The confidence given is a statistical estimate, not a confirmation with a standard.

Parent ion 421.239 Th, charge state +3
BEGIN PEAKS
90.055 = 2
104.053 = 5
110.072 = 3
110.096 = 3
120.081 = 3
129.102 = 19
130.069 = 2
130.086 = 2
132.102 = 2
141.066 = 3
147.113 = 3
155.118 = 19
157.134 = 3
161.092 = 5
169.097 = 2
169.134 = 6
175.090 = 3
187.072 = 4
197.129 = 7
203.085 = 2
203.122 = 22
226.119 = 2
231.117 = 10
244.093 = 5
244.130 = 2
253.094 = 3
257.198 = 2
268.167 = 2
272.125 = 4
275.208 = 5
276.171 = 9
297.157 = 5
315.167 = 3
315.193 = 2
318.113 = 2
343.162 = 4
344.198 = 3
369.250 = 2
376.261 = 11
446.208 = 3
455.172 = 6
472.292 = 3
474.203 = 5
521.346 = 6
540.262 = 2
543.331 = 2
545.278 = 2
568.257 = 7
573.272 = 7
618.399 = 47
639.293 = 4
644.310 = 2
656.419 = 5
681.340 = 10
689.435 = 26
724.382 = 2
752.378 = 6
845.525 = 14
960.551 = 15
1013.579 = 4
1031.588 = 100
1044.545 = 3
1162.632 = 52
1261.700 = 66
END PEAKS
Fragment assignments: 104.053 imm. M | 120.081 imm. F | 129.102 y1-H2O+ | 130.086 y1-NH3+ | 147.113 y1+ | 169.097 AP internal | 169.134 PV-CO internal | 175.090 MA-CO internal | 187.072 AD internal | 197.129 PV internal | 203.085 MA internal | 203.122 a2+ | 231.117 b2+ | 244.093 ADG internal | 257.198 y2-H2O+ | 268.167 VAP internal | 272.125 DGV internal | 275.208 y2+ | 276.171 FK internal | 318.113 MAD internal | 343.162 ADGV internal | 344.198 PVF internal | 446.208 a5+ | 472.292 PVFK internal | 474.203 b5+ | 521.346 y4+ | 545.278 a6+ | 573.272 b6+ | 618.399 y5+ | 644.310 b7+ | 689.435 y6+ | 845.525 y8+ | 960.551 y9+ | 1013.579 y10-H2O+ | 1031.588 y10+ | 1162.632 y11+ | 1261.700 p+
Top candidate: VMADGVAPVFKK
How sure: 99%
Mods: none
Chemical formula: C58H96N14O15S
Monoisotopic mass: 1260.6900 Da
Explained intensity: 80%
Bond coverage: 10 of 11
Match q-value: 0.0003
Organism: Homo sapiens
Stretches of unproven order: V9-F10

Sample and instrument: Sampled organism(s): Homo sapiens. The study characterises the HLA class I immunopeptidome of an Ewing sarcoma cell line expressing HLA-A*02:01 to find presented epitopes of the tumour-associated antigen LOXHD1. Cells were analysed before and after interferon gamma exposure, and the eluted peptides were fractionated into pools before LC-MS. Sample conditions: run type: fraction series; strain: SK-N-MC expressing HLA-A*02:01; material: cells; health: Ewing sarcoma; treatment: untreated; extract: HLA class I peptides (bb7.2 immunoprecipitation); fraction: 7. Protease: none. Data acquired on Orbitrap Fusion.